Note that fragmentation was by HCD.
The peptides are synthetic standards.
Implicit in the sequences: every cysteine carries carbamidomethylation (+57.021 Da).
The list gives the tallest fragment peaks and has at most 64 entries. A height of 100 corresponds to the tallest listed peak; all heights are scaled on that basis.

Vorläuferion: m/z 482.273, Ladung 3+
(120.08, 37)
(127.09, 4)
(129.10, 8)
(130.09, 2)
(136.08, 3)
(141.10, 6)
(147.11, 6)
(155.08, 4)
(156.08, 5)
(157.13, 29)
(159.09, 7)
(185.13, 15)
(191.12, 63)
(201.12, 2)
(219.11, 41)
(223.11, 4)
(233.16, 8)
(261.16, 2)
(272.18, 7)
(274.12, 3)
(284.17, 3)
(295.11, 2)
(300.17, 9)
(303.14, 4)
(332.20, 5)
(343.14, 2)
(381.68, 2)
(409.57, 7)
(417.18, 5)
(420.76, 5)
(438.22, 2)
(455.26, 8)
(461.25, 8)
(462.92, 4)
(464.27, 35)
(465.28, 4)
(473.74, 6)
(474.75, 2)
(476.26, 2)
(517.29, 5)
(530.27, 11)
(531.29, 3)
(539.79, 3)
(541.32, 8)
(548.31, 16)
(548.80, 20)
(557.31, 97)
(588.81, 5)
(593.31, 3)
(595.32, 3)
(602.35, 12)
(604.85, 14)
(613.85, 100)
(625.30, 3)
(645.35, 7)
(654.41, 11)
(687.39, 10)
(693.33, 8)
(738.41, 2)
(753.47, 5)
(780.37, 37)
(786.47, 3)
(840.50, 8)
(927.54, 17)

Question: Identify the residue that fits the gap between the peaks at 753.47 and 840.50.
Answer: Observed difference: 87.03. Matching residue: serine (S). Residue mass: 87.03.

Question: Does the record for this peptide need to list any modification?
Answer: No, nothing to report.

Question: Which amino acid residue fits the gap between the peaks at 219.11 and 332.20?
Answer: Delta = 113.09; match: leucine or isoleucine (L/I) (residue mass 113.08).

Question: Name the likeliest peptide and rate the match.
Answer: AFIWSSVLTRHK - 99%

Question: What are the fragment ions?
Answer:
613.85 → y10^2
557.31 → y9^2
191.12 → a2
219.11 → b2
120.08 → imm F
464.27 → y8^2
548.80 → y9-17^2
927.54 → y8
548.31 → y9-18^2
604.85 → y10-18^2
654.41 → y5
687.39 → y11^2
300.17 → int. IW
840.50 → y7
455.26 → y8-18^2
129.10 → y1-18
233.16 → int. FI-28
541.32 → y4
272.18 → int. IW-28
409.57 → y10^3
159.09 → imm W
147.11 → y1
332.20 → b3
420.76 → y7^2
753.47 → y6
284.17 → y2
274.12 → int. WS
130.09 → y1-17
261.16 → int. FI